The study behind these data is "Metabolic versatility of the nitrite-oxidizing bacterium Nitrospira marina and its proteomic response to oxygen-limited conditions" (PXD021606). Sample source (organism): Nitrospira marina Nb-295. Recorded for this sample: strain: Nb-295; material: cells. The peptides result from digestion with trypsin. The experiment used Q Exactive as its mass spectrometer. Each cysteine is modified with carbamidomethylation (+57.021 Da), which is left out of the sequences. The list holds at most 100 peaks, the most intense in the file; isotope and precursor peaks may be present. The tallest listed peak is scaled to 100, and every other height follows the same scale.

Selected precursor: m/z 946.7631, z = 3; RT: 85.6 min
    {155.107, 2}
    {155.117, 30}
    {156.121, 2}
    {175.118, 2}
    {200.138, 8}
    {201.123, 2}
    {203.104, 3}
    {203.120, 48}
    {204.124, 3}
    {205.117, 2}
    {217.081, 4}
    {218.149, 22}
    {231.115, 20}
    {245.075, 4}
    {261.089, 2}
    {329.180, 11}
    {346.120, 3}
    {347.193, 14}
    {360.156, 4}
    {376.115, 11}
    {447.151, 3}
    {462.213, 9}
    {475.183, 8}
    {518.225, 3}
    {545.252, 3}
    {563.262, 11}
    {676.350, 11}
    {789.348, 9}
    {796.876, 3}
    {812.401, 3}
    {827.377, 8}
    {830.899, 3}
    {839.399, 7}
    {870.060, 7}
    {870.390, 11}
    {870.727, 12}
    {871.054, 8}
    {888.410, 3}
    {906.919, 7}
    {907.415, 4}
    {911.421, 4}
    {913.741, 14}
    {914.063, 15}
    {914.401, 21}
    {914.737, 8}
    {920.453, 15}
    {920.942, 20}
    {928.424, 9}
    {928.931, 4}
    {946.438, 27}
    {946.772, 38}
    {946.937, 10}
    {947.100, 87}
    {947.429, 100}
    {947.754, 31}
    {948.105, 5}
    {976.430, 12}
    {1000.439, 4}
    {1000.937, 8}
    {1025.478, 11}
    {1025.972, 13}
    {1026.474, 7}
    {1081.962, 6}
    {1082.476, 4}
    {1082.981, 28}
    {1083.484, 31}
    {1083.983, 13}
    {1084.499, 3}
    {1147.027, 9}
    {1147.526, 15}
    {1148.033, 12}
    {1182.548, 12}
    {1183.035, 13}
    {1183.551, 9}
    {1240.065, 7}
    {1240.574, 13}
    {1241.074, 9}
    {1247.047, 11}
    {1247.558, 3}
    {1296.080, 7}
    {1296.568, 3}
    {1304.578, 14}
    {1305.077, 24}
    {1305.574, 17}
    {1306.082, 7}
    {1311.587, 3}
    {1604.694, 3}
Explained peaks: y2-H2O (200.138); y2-NH3 (201.123); a2 (203.120); a2 isotope (204.124); internal SE (217.081); y2 (218.149); b2 (231.115); internal ED (245.075); internal ME (261.089); y3-H2O (329.180); internal SEE (346.120); y3 (347.193); b3 (360.156); internal MED (376.115); internal MEDA (447.151); b4 (475.183); y5-H2O (545.252); y5 (563.262); y6 (676.350); b7 (789.348); y13++ (796.876); y7 (839.399); y22+++ (870.060); y22+++ isotope (870.390); y22+++ 2nd isotope (870.727); y22+++ 3rd isotope (871.054); b8 (888.410); y15++ (911.421); y23+++ (913.741); b17++ (1000.439); b17++ isotope (1000.937); y17++ (1025.478); y17++ isotope (1025.972); y17++ 2nd isotope (1026.474); b18++ (1081.962); y18++ (1082.981); y18++ isotope (1083.484); y18++ 2nd isotope (1083.983); y19++ (1147.027); y19++ isotope (1147.526); y19++ 2nd isotope (1148.033); y20++ (1182.548); y21++ (1240.065); y21++ isotope (1240.574); y21++ 2nd isotope (1241.074); y22-NH3++ (1296.080); y22++ (1304.578); y22++ isotope (1305.077); y22++ 2nd isotope (1305.574); y22++ 3rd isotope (1306.082)
Top hit: VMEDAKN[Deamidated]VENDRYAFSEYISEEAK (0.98)
Molecular formula: C122H184N30O46S | Calculated mass: 2837.2702 Da | Mass error: -1.0 ppm | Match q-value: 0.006 | Source protein: 2-oxoacid:ferredoxin oxidoreductase, beta subunit (forB, A0A0K2G8D4) | Residues: 250-273